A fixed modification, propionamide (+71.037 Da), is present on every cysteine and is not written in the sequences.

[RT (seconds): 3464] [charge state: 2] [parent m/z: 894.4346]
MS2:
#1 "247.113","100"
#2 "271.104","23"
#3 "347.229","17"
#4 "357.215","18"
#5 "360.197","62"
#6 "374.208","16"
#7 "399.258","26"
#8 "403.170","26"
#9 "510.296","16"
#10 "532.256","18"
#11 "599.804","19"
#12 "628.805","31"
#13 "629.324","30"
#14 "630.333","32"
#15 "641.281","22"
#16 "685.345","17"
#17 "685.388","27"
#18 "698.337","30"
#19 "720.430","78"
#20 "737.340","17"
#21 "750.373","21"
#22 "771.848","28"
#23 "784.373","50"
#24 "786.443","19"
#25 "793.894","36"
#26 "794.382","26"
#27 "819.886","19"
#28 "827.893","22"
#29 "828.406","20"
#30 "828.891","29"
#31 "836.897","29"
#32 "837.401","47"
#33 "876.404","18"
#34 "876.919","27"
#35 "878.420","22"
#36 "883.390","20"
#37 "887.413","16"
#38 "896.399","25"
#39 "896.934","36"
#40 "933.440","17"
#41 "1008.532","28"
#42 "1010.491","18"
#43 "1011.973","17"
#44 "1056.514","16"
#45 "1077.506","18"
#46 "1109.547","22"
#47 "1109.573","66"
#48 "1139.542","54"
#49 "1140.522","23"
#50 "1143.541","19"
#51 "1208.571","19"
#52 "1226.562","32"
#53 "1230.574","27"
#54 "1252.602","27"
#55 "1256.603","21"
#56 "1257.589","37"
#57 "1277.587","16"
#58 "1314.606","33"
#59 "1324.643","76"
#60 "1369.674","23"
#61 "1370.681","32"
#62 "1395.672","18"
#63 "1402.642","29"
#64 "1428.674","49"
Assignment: VM[Oxidation]IPTAPHTEYIESSP, 0.90
PTMs: oxidation on M2 | Error: +5.5 ppm | Explained intensity: 30% | Source protein: Microtubule-associated protein 6 (MAP6, Q96JE9) | Residues: 798-813 | Protein's organism: Homo sapiens | Measured neutral mass: 1786.855 Da
Peak identities:
mz,ion
247.113,b2
360.197,b3
532.256,y5
628.805,b11^2
629.324,b6
685.345,b12^2
784.373,b14-18^2
827.893,b15-18^2
836.897,b15^2
837.401,b15^2 13C
1230.574,y11
1256.603,b11
1369.674,b12
1370.681,b12 13C
1428.674,y13

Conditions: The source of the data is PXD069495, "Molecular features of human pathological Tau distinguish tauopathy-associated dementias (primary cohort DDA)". The sample was obtained from Homo sapiens. Recorded for this sample: material: cerebral cortex; clinical group: chronic traumatic encephalopathy; extract: sarkosyl-insoluble fraction. Protein cleavage by trypsin. MS instrument: timsTOF Pro.